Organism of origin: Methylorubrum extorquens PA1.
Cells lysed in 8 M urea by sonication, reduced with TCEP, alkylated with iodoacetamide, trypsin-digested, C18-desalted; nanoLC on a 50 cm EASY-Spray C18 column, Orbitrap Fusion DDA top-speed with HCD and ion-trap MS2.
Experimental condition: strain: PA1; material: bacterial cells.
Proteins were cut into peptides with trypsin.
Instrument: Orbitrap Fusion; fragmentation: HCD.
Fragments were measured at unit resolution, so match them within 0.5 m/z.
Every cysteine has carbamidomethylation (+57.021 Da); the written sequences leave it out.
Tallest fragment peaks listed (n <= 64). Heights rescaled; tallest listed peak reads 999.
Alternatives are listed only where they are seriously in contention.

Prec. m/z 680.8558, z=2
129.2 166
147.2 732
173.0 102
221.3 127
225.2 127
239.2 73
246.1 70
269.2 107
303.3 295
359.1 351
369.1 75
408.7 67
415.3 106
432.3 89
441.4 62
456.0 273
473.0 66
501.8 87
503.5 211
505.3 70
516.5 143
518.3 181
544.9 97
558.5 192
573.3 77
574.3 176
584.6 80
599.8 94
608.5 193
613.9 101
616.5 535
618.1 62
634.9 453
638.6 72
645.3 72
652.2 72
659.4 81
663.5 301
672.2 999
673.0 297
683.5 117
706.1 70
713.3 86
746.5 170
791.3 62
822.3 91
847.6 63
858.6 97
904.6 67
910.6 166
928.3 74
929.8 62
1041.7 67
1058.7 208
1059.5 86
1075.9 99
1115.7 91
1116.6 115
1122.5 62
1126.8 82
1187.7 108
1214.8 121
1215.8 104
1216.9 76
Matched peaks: {"147.2": "y1 +K", "303.3": "y3 +GV", "432.3": "y4 +E", "503.5": "y5 +A", "359.1": "y7^2 +IT", "1075.9": "y11", "616.5": "y12^2 +R", "415.3": "b3 +ERE", "516.5": "b4 +T", "573.3": "b5 +G", "858.6": "b8 +AIT", "1058.7": "b10 +AE", "1115.7": "b11 +G", "558.5": "b11^2", "1214.8": "b12 +V", "129.2": "y1-H2O", "269.2": "b2-NH3", "1041.7": "b10-NH3", "672.2": "precursor-H2O^2", "1215.8": "b12+i"}
Ranking:
1. ERETGAITAEGVK, 99%
Modified residues: none | Error: -1.7 ppm | Explained intensity: 49% | Bonds covered: 11 of 12 | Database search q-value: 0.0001 | Precursor neutral mass: 1359.697 Da | Stretches of unproven order: I7-T8